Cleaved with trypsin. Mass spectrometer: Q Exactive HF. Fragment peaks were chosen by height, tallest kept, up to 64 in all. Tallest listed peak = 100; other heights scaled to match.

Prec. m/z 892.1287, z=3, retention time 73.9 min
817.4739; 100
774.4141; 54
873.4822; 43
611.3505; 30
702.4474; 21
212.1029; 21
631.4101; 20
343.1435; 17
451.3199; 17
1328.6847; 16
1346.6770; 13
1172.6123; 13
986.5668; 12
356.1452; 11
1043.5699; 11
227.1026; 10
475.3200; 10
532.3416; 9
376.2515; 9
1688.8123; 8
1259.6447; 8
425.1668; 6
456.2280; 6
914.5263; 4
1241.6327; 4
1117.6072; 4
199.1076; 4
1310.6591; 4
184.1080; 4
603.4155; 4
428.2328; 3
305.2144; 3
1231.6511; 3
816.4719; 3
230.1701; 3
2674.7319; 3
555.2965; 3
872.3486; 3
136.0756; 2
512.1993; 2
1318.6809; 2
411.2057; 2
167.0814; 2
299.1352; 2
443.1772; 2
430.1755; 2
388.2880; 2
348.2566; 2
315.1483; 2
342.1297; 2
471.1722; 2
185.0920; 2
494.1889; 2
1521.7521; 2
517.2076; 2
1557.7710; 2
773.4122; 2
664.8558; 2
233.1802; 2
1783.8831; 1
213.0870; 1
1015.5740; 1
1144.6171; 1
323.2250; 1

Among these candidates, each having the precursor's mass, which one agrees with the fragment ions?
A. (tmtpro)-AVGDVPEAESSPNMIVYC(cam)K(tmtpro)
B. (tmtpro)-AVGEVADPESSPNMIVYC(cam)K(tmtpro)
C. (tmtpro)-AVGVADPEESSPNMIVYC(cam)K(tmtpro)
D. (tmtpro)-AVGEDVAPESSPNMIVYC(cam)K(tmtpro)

Best fit: C
Per candidate, the matched b and y ions number 18 for A, 18 for B, 21 for C and 18 for D.

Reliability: secure
Fragment annotation: 451.3199 [y1 +K(tmtpro)] | 611.3505 [y2 +C(cam)] | 774.4141 [y3 +Y] | 873.4822 [y4 +V] | 986.5668 [y5 +I] | 1117.6072 [y6 +M] | 1231.6511 [y7 +N] | 664.8558 [y8++ +P] | 376.2515 [b1 +(tmtpro)-A] | 475.3200 [b2 +V] | 532.3416 [b3 +G] | 631.4101 [b4 +V] | 702.4474 [b5 +A] | 817.4739 [b6 +D] | 914.5263 [b7 +P] | 1043.5699 [b8 +E] | 1172.6123 [b9 +E] | 1259.6447 [b10 +S] | 1346.6770 [b11 +S] | 1557.7710 [b13 +PN] | 1688.8123 [b14 +M] | 1241.6327 [b10-H2O] | 1783.8831 [b15-H2O] | 348.2566 [a1] | 603.4155 [a4] | 1015.5740 [a8] | 1144.6171 [a9] | 1318.6809 [a11] | 167.0814 [int. SP-H2O] | 184.1080 [int. PN-CO] | 185.0920 [int. SP] | 199.1076 [int. PE-CO] | 212.1029 [int. PN] | 213.0870 [int. DP] | 227.1026 [int. PE] | 299.1352 [int. SPN] | 342.1297 [int. DPE] | 343.1435 [int. PNM] | 356.1452 [int. PEE] | 430.1755 [int. SPNM] | 443.1772 [int. PEES] | 456.2280 [int. PNMI] | 471.1722 [int. DPEE] | 555.2965 [int. PNMIV] | 136.0756 [immonium Y] | 305.2144 [tag ion]